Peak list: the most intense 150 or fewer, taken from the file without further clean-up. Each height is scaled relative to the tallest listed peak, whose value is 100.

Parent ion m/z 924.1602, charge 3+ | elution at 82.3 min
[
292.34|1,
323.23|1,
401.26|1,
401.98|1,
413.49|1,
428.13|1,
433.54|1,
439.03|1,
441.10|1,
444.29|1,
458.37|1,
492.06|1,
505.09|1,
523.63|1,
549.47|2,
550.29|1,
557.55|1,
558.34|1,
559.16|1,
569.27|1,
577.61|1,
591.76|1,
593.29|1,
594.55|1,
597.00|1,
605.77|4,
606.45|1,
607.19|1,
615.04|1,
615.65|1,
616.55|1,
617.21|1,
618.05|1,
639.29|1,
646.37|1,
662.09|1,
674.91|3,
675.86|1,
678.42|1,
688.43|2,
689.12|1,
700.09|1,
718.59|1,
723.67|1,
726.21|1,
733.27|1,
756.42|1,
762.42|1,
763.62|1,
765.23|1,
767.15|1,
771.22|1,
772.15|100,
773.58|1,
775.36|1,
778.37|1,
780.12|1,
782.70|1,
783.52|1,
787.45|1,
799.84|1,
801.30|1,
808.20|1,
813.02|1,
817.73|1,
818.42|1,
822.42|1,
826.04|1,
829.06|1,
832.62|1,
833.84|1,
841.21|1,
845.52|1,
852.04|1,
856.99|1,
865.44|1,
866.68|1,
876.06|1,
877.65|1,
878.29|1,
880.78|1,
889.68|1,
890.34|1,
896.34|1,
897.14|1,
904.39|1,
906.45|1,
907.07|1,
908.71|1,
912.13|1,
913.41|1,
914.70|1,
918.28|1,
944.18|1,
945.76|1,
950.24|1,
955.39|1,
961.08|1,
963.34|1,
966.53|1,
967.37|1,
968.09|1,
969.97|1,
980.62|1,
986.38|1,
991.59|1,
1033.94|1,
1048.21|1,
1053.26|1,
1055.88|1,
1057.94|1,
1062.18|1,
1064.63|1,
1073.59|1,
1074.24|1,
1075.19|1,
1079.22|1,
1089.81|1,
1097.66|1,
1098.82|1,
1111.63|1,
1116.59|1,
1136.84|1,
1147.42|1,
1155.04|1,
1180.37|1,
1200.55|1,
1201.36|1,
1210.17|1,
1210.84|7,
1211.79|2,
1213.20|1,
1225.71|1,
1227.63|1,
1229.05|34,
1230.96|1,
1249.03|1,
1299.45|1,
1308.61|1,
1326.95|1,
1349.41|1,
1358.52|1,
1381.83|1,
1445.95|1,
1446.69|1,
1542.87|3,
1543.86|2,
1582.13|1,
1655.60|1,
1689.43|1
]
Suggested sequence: [+229.1629]-SLEEILNSIPPPPPPAMASEAGAPR 60%
Peak labels: y(14)++ at 674.91 | y(16)++ at 772.15 | b(9)-H2O at 1210.84 | b(9)-H2O isotope at 1211.79 | b(9) at 1229.05 | y(16) at 1542.87 | y(16) isotope at 1543.86

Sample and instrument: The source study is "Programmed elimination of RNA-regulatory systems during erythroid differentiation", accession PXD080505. Species in the dataset: Homo sapiens and Mus musculus. Experimental condition: material: sorted blood reticulocytes; method: TMT multiplexed, SPS-MS3 with FAIMS; fraction: BPRP fraction 12. Cleavage enzyme: trypsin. How were the ions fragmented? By CID. Fragment tolerance: 0.5 m/z.